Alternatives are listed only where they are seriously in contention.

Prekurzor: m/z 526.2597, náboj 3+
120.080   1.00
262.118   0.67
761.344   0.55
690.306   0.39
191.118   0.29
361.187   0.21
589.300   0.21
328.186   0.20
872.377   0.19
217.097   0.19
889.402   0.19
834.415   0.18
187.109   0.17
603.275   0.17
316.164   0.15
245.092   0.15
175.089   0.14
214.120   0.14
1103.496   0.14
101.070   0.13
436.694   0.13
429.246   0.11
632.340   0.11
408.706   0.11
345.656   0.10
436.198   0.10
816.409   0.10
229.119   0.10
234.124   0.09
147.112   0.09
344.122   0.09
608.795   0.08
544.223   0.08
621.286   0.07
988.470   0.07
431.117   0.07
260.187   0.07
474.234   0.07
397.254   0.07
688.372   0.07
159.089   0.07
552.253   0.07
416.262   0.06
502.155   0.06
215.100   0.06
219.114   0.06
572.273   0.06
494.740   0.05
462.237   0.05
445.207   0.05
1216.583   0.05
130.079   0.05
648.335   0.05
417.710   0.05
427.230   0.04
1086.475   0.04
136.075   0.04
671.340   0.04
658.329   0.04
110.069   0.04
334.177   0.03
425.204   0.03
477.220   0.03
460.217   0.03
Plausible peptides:
1. FNVLDVQASGC(mmts)HIK (confident)
Modifications: methylthio (MMTS) blocking on C11
Elemental formula: C68H109N19O20S2
Explained intensity: 68%
Backbone bonds with an ion: 10 of 13
From protein: ML domain-containing protein (HPBE_LOCUS19317, A0A183GB67)
Residues: 33-46
Measured neutral mass: 1575.757 Da
Residues the ladder does not order: F1-N2, G10-C11, H12-I13
Assignments: imm. F = 120.080 | b2 = 262.118 | y7 = 761.344 | y6 = 690.306 | b3 = 361.187 | b5 = 589.300 | int VLD = 328.186 | y8-NH3 = 872.377 | y8 = 889.402 | y5 = 603.275 | b2-NH3 = 245.092 | int NV = 214.120 | y10 = 1103.496 | imm. Q = 101.070 | y8-NH3²⁺ = 436.694 | y6²⁺ = 345.656 | y8-H2O²⁺ = 436.198 | int LD = 229.119 | a2 = 234.124 | y1 = 147.112 | y11²⁺ = 608.795 | y9 = 988.470 | int SGC(mmts)H = 431.117 | y3 = 397.254 | b6 = 688.372 | y10²⁺ = 552.253 | b5-NH3 = 572.273 | y9²⁺ = 494.740 | y8²⁺ = 445.207 | y11 = 1216.583 | y10-NH3 = 1086.475 | b6-NH3 = 671.340 | y12²⁺ = 658.329

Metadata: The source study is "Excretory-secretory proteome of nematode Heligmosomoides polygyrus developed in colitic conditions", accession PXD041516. The sample comes from Heligmosomoides polygyrus bakeri. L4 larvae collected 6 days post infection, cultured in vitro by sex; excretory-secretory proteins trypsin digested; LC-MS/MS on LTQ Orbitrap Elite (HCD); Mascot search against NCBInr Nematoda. Enzymatic digestion was performed using trypsin. Data acquired on LTQ Orbitrap Elite.